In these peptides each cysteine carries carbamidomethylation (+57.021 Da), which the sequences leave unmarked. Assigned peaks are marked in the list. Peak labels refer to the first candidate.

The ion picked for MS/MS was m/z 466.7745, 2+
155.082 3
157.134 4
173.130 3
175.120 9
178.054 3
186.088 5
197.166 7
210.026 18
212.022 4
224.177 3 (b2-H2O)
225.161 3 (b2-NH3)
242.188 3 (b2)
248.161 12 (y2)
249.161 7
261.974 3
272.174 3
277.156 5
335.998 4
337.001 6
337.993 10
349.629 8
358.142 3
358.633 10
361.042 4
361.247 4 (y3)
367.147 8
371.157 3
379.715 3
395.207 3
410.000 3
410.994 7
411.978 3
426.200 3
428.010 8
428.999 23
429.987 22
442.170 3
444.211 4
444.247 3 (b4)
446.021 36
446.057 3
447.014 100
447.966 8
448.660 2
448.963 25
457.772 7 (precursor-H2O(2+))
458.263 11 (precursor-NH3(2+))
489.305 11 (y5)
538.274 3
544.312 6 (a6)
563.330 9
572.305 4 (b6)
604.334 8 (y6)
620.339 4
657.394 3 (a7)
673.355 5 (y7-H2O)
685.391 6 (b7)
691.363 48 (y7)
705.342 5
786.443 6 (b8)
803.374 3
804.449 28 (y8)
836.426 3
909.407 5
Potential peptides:
1. KLSN[+0.9840]GALTK: almost certain, 99%
Modified residues: deamidation on N4 | Calculated mass: 931.5338 Da | Mass error: +0.6 ppm | Organism: Chlamydomonas reinhardtii | Measured neutral mass: 931.534 Da

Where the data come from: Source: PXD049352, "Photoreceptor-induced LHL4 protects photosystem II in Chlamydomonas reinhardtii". Sample origin: Chlamydomonas reinhardtii. The digestion used trypsin. Acquired on Orbitrap Exploris 480.